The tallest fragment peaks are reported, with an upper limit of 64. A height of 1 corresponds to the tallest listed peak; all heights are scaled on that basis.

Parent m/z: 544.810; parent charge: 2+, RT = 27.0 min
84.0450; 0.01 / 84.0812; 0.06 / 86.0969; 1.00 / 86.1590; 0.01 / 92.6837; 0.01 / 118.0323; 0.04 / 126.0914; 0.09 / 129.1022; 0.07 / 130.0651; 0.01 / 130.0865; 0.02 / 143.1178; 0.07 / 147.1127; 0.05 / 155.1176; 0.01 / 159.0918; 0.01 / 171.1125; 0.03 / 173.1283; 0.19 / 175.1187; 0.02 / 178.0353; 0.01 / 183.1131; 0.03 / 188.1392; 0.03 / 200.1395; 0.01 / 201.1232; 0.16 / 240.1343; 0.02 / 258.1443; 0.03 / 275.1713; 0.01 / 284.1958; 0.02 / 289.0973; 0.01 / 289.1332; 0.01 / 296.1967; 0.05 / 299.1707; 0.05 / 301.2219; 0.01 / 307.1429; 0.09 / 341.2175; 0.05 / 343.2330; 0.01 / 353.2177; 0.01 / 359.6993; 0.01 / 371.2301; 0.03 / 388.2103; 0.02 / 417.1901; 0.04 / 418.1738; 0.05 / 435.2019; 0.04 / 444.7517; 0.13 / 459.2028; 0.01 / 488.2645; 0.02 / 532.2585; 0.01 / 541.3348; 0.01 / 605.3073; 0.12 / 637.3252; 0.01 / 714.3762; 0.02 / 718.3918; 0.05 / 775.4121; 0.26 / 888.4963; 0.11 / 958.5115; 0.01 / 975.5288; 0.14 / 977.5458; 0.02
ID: ISLGLK(ac)QC(cam)K (possible, 45%); or ISLGIK(ac)QC(cam)K (possible, 45%)
Measured neutral mass: 1087.605 Da
What each peak is under the best match:
| m/z | ion |
|---|---|
| 84.0450 | imm(Q-NH3) |
| 84.0812 | imm(K-NH3) |
| 86.0969 | imm(L/I) |
| 126.0914 | imm(K(ac)-NH3) |
| 129.1022 | y1-H2O |
| 130.0865 | y1-NH3 |
| 143.1178 | imm(K(ac)) |
| 147.1127 | y1 |
| 171.1125 | int(LG) |
| 173.1283 | a2 |
| 183.1131 | b2-H2O |
| 201.1232 | b2 |
| 240.1343 | int(SLG-H2O) |
| 258.1443 | int(SLG) |
| 284.1958 | int(LK(ac)) |
| 289.0973 | int(QC(cam)) |
| 289.1332 | y2-H2O |
| 296.1967 | b3-H2O |
| 299.1707 | int(K(ac)Q) |
| 307.1429 | y2 |
| 341.2175 | int(GLK(ac)) |
| 343.2330 | a4 |
| 353.2177 | b4-H2O |
| 359.6993 | y5++ |
| 371.2301 | b4 |
| 388.2103 | y6++ |
| 417.1901 | y3-H2O |
| 418.1738 | y3-NH3 |
| 435.2019 | y3 |
| 444.7517 | y7++ |
| 459.2028 | int(K(ac)QC(cam)) |
| 488.2645 | y8++ |
| 605.3073 | y4 |
| 718.3918 | y5 |
| 775.4121 | y6 |
| 888.4963 | y7 |
| 975.5288 | y8 |

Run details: Sample conditions: method: data-dependent acquisition. Proteolysis: trypsin. Ions fragmented via HCD.